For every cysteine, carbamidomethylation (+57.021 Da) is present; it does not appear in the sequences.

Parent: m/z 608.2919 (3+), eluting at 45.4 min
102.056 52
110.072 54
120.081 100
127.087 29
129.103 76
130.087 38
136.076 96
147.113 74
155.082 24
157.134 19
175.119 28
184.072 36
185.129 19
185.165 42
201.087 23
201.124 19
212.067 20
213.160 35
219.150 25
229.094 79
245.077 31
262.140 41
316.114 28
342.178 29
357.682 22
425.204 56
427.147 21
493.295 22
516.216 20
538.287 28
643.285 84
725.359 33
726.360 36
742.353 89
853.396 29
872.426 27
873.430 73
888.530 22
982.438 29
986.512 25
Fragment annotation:
147.113	y1
262.140	y2
425.204	y3
538.287	y4
853.396	y7
982.438	y8
643.285	b6
742.353	b7
130.087	y1-NH3
129.103	a2
157.134	int AL-CO
185.129	int AL
201.087	int EA
245.077	int ED
316.114	int DEA
102.056	imm. E
110.072	imm. H
136.076	imm. Y
Top hit: VGHGYEVVEDEALYDK [very high]
Theoretical neutral mass: 1821.8421 Da | Mass error: +6.4 ppm | Explained intensity: 53% | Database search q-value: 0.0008 | Source protein: Adenosine deaminase (ADA, A0A9L0SKI6) | Residues: 236-251 | Neutral mass: 1821.854 Da | Order not shown by the fragments: V1-E6, D10-A12

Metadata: Organism(s): Equus caballus. Sample details: material: synovial fluid; extract: ProteoMiner depleted. Protein digestion was performed with trypsin. Mass spectrometer used: Q Exactive.